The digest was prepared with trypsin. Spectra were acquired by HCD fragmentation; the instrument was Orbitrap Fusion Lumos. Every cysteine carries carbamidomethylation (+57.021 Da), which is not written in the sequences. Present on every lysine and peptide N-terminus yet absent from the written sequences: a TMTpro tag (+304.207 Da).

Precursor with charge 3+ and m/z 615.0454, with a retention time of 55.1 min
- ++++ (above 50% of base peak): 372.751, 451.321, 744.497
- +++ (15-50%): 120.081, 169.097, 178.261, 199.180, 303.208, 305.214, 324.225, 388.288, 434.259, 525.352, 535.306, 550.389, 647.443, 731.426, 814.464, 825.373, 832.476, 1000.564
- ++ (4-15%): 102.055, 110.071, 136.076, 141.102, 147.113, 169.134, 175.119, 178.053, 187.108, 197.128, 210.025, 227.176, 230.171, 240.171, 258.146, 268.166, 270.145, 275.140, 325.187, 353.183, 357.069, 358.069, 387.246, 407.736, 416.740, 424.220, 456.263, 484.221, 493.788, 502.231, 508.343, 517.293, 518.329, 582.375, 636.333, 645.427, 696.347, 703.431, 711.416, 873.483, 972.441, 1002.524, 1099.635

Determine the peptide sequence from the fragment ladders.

The neutral mass of the precursor (m/z 615.0454, 3+) is 1842.114 Da.

Here is the y series, read from the C-terminus and starting from water plus a proton (19.018):
y1 451.321: +432.303 = K(+304.21)
y2 550.389: +99.068 = V
y3 647.443: +97.054 = P
y4 744.497: +97.054 = P
Beyond the last y ion, up to the whole peptide (MH+): 1098.62 = a gap that this step does not resolve

Reading the b ions from the N-terminus, with a proton (1.007) as the start:
b1 434.259: +433.252 = E with the terminal +304.21
b2 535.306: +101.047 = T
b4 731.426: +196.120 = maybe P + V; order not shown
b5 832.476: +101.050 = T
b7 1000.564: +168.088 = maybe A + P; order not shown
b8 1099.635: +99.071 = V

Result: ET<gap 196.120>T<gap 168.088>VPPVK, incomplete where a mass is shown.

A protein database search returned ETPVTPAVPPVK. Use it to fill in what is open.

PV weighs 196.121, for the gap of 196.120.
PA weighs 168.090, for the gap of 168.088.
Peptide mass: 1842.111 Da (calculated).

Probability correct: 0.99
Assigned peaks: 451.321 [y(1)+] | 550.389 [y(2)+] | 647.443 [y(3)+] | 324.225 [y(3)++] | 744.497 [y(4)+] | 372.751 [y(4)++] | 434.259 [b(1)+] | 535.306 [b(2)+] | 731.426 [b(4)+] | 832.476 [b(5)+] | 1000.564 [b(7)+] | 1099.635 [b(8)+] | 517.293 [b(2)-H2O+] | 814.464 [b(5)-H2O+] | 703.431 [a(4)+] | 141.102 [PA-CO internal] | 169.097 [PA internal] | 169.134 [PV-CO internal] | 197.128 [PV internal] | 268.166 [PAV internal] | 270.145 [TPA internal] | 102.055 [imm(E)] | 305.214 [whole tag]